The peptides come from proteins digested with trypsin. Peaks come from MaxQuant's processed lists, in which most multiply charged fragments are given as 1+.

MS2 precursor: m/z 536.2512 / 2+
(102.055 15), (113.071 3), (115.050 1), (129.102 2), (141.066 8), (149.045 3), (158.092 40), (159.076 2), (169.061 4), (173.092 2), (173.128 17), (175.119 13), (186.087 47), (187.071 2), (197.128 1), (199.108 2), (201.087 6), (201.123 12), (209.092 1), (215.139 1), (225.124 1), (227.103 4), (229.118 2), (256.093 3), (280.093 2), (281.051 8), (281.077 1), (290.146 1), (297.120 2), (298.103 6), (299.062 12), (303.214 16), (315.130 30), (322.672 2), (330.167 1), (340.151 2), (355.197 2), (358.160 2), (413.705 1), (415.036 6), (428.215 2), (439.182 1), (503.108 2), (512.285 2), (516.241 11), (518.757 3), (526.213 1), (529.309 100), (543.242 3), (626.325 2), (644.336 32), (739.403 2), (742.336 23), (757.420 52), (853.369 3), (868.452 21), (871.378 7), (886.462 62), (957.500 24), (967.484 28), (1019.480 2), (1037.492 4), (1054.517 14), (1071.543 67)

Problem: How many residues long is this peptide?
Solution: 9 residues.

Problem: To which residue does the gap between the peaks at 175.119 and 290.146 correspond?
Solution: That is a gap of 115.027, so it matches aspartate (D) (residue mass 115.027).

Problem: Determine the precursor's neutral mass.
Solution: By the relation M = (m/z − 1.00728) × 2, M is 1070.488 Da.

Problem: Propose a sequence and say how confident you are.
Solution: TVEPEPEDR
Assignment confidence: 0.95
Other possibilities: none found

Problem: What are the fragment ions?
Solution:
y1-NH3	158.092
y6	742.336
a2	173.128
immonium E	102.055
y1	175.119
b2	201.123
y4	516.241
y7	871.378
y7-H2O	853.369
b3	330.167
y2	290.146

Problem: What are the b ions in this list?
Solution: b2 and b3.